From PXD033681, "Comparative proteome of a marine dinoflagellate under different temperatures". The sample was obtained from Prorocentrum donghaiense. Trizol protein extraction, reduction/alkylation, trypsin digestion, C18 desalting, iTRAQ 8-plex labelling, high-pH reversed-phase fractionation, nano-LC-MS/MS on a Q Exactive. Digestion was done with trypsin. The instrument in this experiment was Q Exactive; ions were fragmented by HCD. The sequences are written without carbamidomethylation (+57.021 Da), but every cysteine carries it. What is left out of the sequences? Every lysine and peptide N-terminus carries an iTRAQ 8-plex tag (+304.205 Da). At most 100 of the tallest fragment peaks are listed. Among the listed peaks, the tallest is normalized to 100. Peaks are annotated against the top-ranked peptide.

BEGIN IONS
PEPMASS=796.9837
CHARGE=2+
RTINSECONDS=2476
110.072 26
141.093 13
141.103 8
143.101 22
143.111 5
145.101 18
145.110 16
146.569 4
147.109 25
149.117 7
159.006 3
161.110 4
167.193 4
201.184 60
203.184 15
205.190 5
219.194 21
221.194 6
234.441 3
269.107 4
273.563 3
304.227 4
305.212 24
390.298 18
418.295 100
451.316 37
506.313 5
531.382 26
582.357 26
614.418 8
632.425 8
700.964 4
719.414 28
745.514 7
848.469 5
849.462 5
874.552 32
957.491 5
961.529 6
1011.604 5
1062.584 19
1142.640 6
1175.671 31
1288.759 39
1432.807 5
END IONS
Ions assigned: 110.072 is imm(H), 269.107 is internal HM, 305.212 is tag ion, 390.298 is a1, 418.295 is b1, 451.316 is y1, 506.313 is b6^2, 531.382 is b2, 582.357 is y2, 614.418 is b3-H2O, 632.425 is b3, 719.414 is y3, 745.514 is b4, 874.552 is b5, 961.529 is y5, 1011.604 is b6, 1062.584 is y6, 1142.640 is b7, 1175.671 is y7
Matches:
* IITLEHMK (very strong, 99%)
PTMs: only the fixed ones
Molecular formula: C58[13C]14H125N17[15N]2O18S
Monoisotopic mass: 1591.9581 Da
Error: -3.3 ppm
Observed mass: 1591.953 Da
Order not shown by the fragments: none